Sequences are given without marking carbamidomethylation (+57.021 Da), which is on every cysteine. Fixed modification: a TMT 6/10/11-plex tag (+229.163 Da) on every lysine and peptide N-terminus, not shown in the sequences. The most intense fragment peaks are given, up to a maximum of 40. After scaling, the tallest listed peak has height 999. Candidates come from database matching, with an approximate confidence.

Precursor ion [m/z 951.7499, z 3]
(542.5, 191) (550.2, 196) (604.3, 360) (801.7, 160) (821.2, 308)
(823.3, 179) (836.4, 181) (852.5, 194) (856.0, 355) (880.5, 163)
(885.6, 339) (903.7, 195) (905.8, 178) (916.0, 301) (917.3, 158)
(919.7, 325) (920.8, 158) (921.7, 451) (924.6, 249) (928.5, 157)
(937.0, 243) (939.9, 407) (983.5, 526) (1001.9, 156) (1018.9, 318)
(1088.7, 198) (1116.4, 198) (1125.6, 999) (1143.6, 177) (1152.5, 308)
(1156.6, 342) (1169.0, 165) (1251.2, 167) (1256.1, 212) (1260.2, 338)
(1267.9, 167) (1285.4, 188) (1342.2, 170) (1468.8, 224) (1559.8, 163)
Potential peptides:
  LSSSPPSGSGGGGGASSSSHCSGESQCR [0.90]
Mods: only the fixed ones
Theoretical neutral mass: 2852.2253 Da
Intensity explained: 47%
Protein match: Nuclear protein AMMECR1 (AMMECR1, Q9Y4X0)
Position in protein: 13-40
Labelled peaks:
ion	m/z
y24²⁺	1125.6
y8	983.5
b4 or y10²⁺	604.3
y17²⁺	856.0
b7	885.6
b26²⁺	1260.2
b24²⁺	1152.5
b8-H2O	924.6
y13	1468.8
y27²⁺	1256.1
y4	550.2
y7	823.3
b11 or b24-H2O²⁺	1143.6
b26-H2O²⁺	1251.2
y25²⁺	1169.0
b17	1559.8

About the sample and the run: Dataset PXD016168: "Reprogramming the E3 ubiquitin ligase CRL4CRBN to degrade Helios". The biological source of the sample is Homo sapiens. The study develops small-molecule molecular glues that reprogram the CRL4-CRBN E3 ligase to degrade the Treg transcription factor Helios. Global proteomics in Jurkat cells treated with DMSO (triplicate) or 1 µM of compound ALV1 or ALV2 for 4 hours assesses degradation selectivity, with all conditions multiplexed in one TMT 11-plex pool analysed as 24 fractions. Conditions of this sample: run type: fraction series; strain: Jurkat; material: cells; health: T-cell acute lymphoblastic leukemia cell line; time: 4 hours; tmt channels: vehicle (DMSO) x3, ALV1 1 µM, ALV2 1 µM; fraction: 21. The proteins underwent trypsin digestion. Measured on Orbitrap Fusion Lumos (CID). Fragment m/z values are accurate only to about 0.5.